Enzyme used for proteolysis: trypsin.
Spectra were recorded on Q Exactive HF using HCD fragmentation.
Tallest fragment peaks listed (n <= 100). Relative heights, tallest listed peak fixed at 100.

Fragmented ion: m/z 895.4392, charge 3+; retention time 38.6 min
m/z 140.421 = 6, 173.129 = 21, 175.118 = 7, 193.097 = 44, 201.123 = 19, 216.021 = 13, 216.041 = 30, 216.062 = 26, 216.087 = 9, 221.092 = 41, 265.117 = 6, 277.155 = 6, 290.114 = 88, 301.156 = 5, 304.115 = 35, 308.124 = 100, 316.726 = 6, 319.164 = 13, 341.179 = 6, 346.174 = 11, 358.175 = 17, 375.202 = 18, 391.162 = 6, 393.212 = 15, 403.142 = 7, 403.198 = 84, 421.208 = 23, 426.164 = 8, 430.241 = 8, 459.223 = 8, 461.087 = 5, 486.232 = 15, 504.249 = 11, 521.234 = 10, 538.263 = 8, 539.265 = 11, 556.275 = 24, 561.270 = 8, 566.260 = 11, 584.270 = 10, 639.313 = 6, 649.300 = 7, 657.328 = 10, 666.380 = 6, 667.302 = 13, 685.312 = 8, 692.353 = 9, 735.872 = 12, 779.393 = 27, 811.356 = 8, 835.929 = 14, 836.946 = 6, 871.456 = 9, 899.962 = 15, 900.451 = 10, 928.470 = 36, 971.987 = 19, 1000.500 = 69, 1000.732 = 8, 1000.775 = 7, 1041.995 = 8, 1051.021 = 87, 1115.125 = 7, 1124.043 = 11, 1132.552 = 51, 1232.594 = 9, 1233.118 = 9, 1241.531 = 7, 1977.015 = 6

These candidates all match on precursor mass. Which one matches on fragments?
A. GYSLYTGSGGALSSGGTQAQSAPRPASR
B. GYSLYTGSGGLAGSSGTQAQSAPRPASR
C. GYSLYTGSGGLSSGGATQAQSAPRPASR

A. b and y ions with a match: 18 for A, 16 for B and 15 for C.

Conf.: high, 99%
Marked peaks: {"y1 +R": 175.118, "y4 +PAS": 430.241, "y14²⁺": 692.353, "y15²⁺ +S": 735.872, "y16²⁺ +S": 779.393, "y17²⁺ +L": 835.929, "y18²⁺ +A": 871.456, "y19²⁺ +G": 899.962, "y20²⁺ +G": 928.470, "y21²⁺ +S": 971.987, "y22²⁺ +G": 1000.500, "y23²⁺ +T": 1051.021, "y24²⁺ +Y": 1132.552, "b2 +GY": 221.092, "b3 +S": 308.124, "b4 +L": 421.208, "b5 +Y": 584.270, "b6 +T": 685.312, "y24-NH3²⁺": 1124.043, "b3-H2O": 290.114, "b4-H2O": 403.198, "b5-H2O": 566.260, "b6-H2O": 667.302, "b8-H2O": 811.356, "a2": 193.097, "a4": 393.212, "a5": 556.275, "a6": 657.328, "int(SL-CO)": 173.129, "int(SL)": 201.123, "int(YT)": 265.117, "int(LY)": 277.155}